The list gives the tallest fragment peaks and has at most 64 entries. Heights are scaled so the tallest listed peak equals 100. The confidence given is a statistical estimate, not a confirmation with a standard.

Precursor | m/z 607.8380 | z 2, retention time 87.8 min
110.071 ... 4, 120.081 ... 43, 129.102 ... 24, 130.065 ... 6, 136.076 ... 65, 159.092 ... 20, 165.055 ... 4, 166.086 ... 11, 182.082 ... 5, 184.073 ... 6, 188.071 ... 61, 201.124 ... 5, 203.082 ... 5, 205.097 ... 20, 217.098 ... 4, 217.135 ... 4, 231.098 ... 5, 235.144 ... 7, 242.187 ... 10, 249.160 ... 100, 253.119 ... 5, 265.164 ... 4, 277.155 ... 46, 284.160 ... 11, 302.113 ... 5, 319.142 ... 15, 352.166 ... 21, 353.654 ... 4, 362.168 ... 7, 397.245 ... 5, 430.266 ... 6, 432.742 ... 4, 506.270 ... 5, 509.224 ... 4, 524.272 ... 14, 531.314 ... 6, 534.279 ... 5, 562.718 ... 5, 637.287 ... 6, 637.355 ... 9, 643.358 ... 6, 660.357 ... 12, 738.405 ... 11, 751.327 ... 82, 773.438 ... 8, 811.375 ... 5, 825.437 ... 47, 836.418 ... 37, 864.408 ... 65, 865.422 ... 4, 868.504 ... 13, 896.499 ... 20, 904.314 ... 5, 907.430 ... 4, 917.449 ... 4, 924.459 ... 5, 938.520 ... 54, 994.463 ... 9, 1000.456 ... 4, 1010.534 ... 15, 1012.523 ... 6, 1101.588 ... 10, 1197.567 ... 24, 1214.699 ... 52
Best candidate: IYISTLKTEF
Reliability: near certain
Modifications: none
Molecular formula: C58H91N11O17
Calculated mass: 1213.6594 Da
Precursor error: +1.7 ppm
Intensity explained: 38%
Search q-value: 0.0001
Protein's organism: Homo sapiens
Neutral mass: 1213.661 Da
Residues the ladder does not order: K7-E9
Matched peaks: 120.081 = Imm-F | 136.076 = Imm-Y | 166.086 = y(1) | 249.160 = a(2) | 277.155 = b(2) | 430.266 = STLK internal | 524.272 = y(4) | 637.355 = y(5) | 738.405 = y(6) | 825.437 = y(7) | 938.520 = y(8) | 1101.588 = y(9)

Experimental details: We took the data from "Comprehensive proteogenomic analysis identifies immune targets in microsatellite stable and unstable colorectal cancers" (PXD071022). The sample was sourced from Homo sapiens. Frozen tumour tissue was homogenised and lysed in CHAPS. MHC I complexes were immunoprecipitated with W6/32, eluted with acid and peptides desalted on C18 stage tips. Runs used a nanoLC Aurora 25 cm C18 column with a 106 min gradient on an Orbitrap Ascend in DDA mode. Digestion protocol: none (no protease). The mass spectrometer was Orbitrap Ascend.